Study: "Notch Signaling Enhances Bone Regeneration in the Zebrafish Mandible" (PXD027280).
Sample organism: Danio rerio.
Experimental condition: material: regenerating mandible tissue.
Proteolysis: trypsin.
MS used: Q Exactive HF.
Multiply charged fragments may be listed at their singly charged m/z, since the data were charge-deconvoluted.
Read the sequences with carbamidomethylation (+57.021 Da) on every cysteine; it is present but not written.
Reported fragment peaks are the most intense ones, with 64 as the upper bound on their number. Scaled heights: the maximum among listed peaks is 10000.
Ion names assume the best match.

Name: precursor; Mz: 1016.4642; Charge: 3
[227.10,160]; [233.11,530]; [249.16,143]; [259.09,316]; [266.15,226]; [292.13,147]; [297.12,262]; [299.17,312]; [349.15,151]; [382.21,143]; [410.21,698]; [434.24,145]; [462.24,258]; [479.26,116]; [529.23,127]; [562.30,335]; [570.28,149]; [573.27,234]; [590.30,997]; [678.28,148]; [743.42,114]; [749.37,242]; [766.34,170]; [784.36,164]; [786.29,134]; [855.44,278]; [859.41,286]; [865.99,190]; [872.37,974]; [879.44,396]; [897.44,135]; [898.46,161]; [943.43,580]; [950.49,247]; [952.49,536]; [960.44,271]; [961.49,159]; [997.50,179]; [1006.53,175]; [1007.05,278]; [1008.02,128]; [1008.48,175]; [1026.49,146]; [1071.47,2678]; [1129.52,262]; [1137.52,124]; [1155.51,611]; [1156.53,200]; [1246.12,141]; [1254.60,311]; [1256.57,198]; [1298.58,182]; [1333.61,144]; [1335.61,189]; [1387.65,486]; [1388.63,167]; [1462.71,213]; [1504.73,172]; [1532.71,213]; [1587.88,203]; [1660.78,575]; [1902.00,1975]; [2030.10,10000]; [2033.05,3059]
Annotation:
y2: 233.11
a2: 249.16
a4: 434.24
b4: 462.24
a6: 562.30
b6-NH3: 573.27
b6: 590.30
b9: 855.44
y8: 859.41
b12: 1129.52
b14: 1333.61
y13: 1387.65
b16: 1532.71
b17: 1660.78
ID: LYQGGAPPAGGCGFQAQPESSQGPTIEEVD
Estimated confidence: 90%
Mods: only the fixed ones
Precursor error: +3.1 ppm
Share of listed intensity explained: 14%
Measured neutral mass: 3046.371 Da